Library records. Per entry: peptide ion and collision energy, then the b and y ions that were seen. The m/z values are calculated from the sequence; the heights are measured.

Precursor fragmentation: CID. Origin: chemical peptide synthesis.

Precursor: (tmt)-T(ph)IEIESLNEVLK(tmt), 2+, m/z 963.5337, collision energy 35
(376.276,999) "y1"|(411.184,109) "b1"|(489.360,563) "y2"|(516.319,18) "y7^2+"|(524.268,91) "b2"|(580.840,36) "y8^2+"|(588.428,200) "y3"|(637.382,55) "y9^2+"|(653.311,454) "b3"|(701.903,182) "y10^2+"
(717.471,291) "y4"|(758.445,218) "y11^2+"|(766.395,400) "b4"|(831.514,454) "y5"|(895.438,200) "b5"|(944.598,218) "y6"|(982.470,36) "b6"|(1031.630,472) "y7"|(1095.554,73) "b7"|(1160.672,436) "y8"
(1209.597,91) "b8"|(1273.756,382) "y9"|(1338.639,236) "b9"|(1402.799,400) "y10"|(1437.708,218) "b10"|(1515.883,345) "y11"|(1550.792,436) "b11"

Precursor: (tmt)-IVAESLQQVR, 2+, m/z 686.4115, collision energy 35
(274.187,20) "y2"|(343.254,450) "b1"|(365.714,10) "y6^2+"|(402.246,40) "y3"|(442.323,310) "b2"|(513.360,220) "b3"|(530.305,70) "y4"|(642.402,390) "b4"|(643.389,160) "y5"|(729.434,220) "b5"
(730.421,490) "y6"|(842.518,190) "b6"|(859.463,250) "y7"|(930.500,589) "y8"|(970.577,210) "b7"|(1029.569,999) "y9"|(1098.636,140) "b8"|(1197.704,150) "b9"

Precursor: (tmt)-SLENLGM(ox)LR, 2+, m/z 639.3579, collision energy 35
(288.203,130) "y2"|(317.202,300) "b1"|(360.197,30) "y6^2+"|(430.286,290) "b2"|(435.238,30) "y3"|(481.260,20) "y8^2+"|(492.260,170) "y4"|(559.329,999) "b3"|(605.344,90) "y5"|(673.372,390) "b4"
(719.387,470) "y6"|(786.456,509) "b5"|(843.477,400) "b6"|(848.429,240) "y7"|(961.514,230) "y8"|(990.513,360) "b7"|(1103.597,260) "b8"

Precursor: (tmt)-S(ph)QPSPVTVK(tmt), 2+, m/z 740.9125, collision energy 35
(376.276,290) "y1"|(397.169,160) "b1"|(475.344,100) "y2"|(478.803,20) "y7^2+"|(525.227,70) "b2"|(576.392,220) "y3"|(622.280,10) "b3"|(675.460,20) "y4"|(709.312,70) "b4"|(772.513,290) "y5"
(859.545,50) "y6"|(905.433,120) "b6"|(956.598,999) "y7"|(1084.656,180) "y8"|(1105.549,40) "b8"